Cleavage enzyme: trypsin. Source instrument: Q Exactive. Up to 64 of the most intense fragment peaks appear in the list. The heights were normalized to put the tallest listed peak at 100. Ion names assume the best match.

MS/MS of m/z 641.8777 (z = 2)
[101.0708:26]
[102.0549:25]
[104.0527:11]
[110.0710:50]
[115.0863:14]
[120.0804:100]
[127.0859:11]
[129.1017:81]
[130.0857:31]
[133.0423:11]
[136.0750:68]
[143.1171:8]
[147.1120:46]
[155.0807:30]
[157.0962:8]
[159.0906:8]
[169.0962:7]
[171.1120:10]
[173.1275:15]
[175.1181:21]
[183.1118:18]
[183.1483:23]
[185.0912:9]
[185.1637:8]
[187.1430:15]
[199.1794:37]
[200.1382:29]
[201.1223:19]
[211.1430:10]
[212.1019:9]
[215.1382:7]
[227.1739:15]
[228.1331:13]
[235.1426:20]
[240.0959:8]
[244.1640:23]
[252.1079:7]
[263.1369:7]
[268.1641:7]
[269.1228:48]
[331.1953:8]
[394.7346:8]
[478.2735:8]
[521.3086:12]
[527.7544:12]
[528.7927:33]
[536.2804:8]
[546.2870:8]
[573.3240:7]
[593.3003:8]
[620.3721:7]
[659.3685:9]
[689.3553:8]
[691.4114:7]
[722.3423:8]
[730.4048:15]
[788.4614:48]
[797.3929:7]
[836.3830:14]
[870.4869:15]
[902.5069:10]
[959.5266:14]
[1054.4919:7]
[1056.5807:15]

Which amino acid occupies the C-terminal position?
K, that is, lysine.

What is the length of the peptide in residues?
12 amino acid residues.

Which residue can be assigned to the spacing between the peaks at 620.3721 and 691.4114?
The gap is 71.0393, which matches alanine (A), residue mass 71.0371.

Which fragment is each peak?
147.1120 (y1 +K), 521.3086 (y4 +FNL), 620.3721 (y5 +V), 691.4114 (y6 +A), 788.4614 (y7 +P), 394.7346 (y7++), 902.5069 (y8 +N), 959.5266 (y9 +G), 1056.5807 (y10 +P), 528.7927 (y10++), 227.1739 (b2 +LL), 129.1017 (y1-H2O), 130.0857 (y1-NH3), 199.1794 (a2), 268.1641 (int LPG), 269.1228 (int PGN), 536.2804 (int PGNPAV), 120.0804 (immonium F)

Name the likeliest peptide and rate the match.
LLPGNPAVFNLK
How sure: 99%
Could also be: -

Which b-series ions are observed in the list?
b2.

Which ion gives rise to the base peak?
The signal at m/z 120.0804 is annotated immonium F: the immonium ion of phenylalanine.

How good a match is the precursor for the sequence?
A theoretical m/z of 641.8795 puts the error at -2.9 ppm.